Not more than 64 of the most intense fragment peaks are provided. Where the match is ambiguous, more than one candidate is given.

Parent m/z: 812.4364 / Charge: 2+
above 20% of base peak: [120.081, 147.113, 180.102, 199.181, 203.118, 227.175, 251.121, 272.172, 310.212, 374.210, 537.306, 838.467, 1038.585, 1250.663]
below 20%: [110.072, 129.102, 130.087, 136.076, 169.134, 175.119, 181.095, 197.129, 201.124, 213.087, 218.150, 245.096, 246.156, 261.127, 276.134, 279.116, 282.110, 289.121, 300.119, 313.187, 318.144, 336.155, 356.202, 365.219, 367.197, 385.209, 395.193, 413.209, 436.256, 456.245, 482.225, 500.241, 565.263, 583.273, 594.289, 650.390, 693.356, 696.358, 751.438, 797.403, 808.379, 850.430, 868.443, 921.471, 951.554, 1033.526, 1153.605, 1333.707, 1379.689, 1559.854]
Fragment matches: 120.08 [imm(F)], 129.10 [y1-H2O+], 130.09 [y1-NH3+], 147.11 [y1+], 199.18 [a2+], 201.12 [y2-NH3+], 213.09 [internal-PD], 218.15 [y2+], 227.18 [b2+], 245.10 [internal-M[Oxidation]P], 261.13 [internal-LM[Oxidation]], 282.11 [internal-PDS-H2O], 300.12 [internal-PDS], 310.21 [b3-CH4SO+], 356.20 [b3-H2O+], 365.22 [y3+], 374.21 [b3+], 436.26 [y4+], 537.31 [y5+], 650.39 [y6+], 751.44 [y7+], 838.47 [y8+], 951.55 [y9+], 1038.59 [y10+], 1153.61 [y11+], 1250.66 [y12+], 1333.71 [y13-CH4SO+], 1379.69 [y13-H2O+]
Call: LLM[Oxidation]PDSLSTLTAFAK - 0.99
PTMs: oxidation on M3; Formula: C73H122N16O23S; Backbone bonds with an ion: 13 of 14; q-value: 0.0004; Stretches of unproven order: none

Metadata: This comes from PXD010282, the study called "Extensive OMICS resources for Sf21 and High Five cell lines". Organisms in this study: Spodoptera frugiperda and Trichoplusia ni. Conditions of this sample: strain: Sf21; material: cells; extract: tryptic peptides, high pH reversed-phase prefractionated; method: MaxQuant Andromeda peak list, HCD FTMS. For digestion, trypsin was used. Charge deconvolution was applied to those fragments whose charge was readable.